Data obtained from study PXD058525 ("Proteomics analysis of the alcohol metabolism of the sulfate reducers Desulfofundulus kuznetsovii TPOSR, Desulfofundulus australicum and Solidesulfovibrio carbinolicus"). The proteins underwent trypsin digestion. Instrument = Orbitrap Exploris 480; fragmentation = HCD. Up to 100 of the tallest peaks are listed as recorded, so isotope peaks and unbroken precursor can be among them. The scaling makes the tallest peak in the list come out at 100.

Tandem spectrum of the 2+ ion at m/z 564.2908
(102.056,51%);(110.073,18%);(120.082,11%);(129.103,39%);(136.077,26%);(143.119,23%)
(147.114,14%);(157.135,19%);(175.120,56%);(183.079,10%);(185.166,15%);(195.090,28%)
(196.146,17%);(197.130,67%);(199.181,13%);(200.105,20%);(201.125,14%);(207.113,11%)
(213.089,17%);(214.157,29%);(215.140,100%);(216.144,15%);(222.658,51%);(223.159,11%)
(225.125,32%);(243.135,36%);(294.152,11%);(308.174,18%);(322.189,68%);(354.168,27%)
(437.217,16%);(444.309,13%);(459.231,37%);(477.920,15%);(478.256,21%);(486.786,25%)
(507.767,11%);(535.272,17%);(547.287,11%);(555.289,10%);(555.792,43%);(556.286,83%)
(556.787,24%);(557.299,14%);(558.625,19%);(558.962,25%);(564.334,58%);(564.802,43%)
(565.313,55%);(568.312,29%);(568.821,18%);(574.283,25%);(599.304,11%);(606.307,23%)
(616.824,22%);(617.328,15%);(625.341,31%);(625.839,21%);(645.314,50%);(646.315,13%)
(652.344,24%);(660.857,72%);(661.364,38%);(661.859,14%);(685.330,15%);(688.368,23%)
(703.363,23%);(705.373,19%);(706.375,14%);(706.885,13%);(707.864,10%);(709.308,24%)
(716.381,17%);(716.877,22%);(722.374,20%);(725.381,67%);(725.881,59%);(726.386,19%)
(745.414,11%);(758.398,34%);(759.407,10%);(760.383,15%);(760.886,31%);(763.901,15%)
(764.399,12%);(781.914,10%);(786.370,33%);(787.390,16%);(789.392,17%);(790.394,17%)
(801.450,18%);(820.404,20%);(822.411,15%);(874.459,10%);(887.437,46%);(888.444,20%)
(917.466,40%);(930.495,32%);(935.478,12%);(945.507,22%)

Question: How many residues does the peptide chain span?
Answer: 9 amino acid residues.

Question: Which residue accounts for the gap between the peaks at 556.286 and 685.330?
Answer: The gap amounts to 129.044; the matching residue is glutamate (E) at residue mass 129.043.

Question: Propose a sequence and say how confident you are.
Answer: ELVTEYVM(+15.99)K
Confidence: near certain, 99%

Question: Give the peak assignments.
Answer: 102.056 (a1), 129.103 (y1-H2O), 136.077 (Imm-Y), 147.114 (y1), 215.140 (a2), 216.144 (a2 isotope), 225.125 (b2-H2O), 243.135 (b2), 294.152 (y2), 555.289 (prec-H2O++), 556.286 (y4), 685.330 (y5), 786.370 (y6), 917.466 (b8-CH4SO)

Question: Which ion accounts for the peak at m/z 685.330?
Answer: Identity of m/z 685.330: y5 - the last 5 residues (EYVMK), charge 1+.